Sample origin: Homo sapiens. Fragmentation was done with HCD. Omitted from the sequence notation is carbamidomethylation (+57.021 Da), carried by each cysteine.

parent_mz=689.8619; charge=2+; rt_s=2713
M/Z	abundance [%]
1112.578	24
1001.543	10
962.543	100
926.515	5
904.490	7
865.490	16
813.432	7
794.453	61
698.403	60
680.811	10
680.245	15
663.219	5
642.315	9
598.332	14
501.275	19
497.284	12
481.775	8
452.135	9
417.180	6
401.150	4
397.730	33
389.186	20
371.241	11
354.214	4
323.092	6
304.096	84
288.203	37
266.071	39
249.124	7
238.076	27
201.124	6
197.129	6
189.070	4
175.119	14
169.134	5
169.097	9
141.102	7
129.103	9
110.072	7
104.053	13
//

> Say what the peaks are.
962.543 [y9] | 304.096 [b3] | 794.453 [y7] | 397.730 [y7++] | 389.186 [a4] | 865.490 [y8] | 175.119 [y1] | 598.332 [y5] | 104.053 [M immonium] | 497.284 [y4] | 169.097 [PA internal] | 481.775 [y9++] | 141.102 [PA-CO internal] | 197.129 [PV internal] | 417.180 [b4] | 201.124 [VT internal] | 169.134 [PV-CO internal] | 189.070 [b2]

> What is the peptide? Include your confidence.
MGDLPAPVTPQPR, 99%